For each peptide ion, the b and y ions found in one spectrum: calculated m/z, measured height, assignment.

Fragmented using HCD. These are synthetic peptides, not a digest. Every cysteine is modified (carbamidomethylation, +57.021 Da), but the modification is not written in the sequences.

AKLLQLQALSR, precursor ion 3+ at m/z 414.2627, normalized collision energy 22
175.1190(3) y1
188.1212(3) y3++
200.1394(9) b2
223.6397(3) y4++
262.1510(18) y2
277.6867(11) b5++
287.6690(6) y5++
313.2234(4) b3
334.2287(11) b6++
344.2110(8) y6++
375.2350(33) y3
398.2580(7) b7++
408.2403(4) y7++
426.3075(9) b4
433.7766(3) b8++
446.2722(100) y4
464.7823(2) y8++
521.3244(2) y9++
554.3661(31) b5
574.3307(39) y5
585.3719(3) y10++
667.4501(16) b6
687.4148(12) y6
795.5087(4) b7
815.4734(2) y7
866.5458(3) b8

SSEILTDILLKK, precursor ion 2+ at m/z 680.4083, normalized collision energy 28
147.1128(12) y1
175.0713(13) b2
275.2078(16) y2
304.1139(67) b3
388.2918(9) y3
417.1980(44) b4
472.3130(5) y8++
501.3759(7) y4
528.8550(18) y9++
530.2820(13) b5
593.3763(27) y10++
614.4600(16) y5
631.3297(4) b6
636.8923(14) y11++
729.4869(19) y6
746.3567(5) b7
830.5346(81) y7
859.4407(6) b8
943.6187(100) y8
972.5248(7) b9
1056.7028(33) y9
1085.6089(4) b10
1185.7454(9) y10

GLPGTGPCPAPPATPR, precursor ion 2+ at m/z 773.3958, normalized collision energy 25
272.1717(2) y2
426.2347(2) b5
483.2562(1) b6
532.2713(2) y10++
560.7820(1) y11++
611.3058(2) y12++
638.3621(8) y6
688.3430(100) y14++
740.3396(1) b8
806.4519(5) y8
908.4294(3) b10
1063.5353(5) y10
1120.5568(5) y11
1278.6260(1) y13

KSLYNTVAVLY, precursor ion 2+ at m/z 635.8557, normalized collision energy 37
182.0812(94) y1
216.1343(3) b2
295.1652(61) y2
303.6659(1) b5++
329.2183(7) b3
354.1898(11) b6++
403.7240(3) b7++
439.2425(3) b8++
492.2816(9) b4
606.3246(13) b5
707.3723(51) b6
779.4298(3) y7
806.4407(40) b7
877.4778(100) b8
976.5462(47) b9
1089.6302(3) b10

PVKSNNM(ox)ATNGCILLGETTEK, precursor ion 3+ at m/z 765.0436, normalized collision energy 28
147.1128(3) y1
197.1284(6) b2
325.2234(3) b3
377.2031(3) y3
478.2508(9) y4
480.2344(6) b9++
537.2559(3) b10++
565.7666(12) b11++
607.2933(12) y5
645.7819(16) b12++
664.3148(100) y6
702.3239(22) b13++
758.8660(9) b14++
777.3989(81) y7
787.3767(3) b7
858.4138(3) b8
890.4829(91) y8
959.4615(9) b9
1003.5670(28) y9
1049.0012(3) y19++
1073.5044(9) b10
1163.5977(9) y10
1220.6191(12) y11
1334.6620(9) y12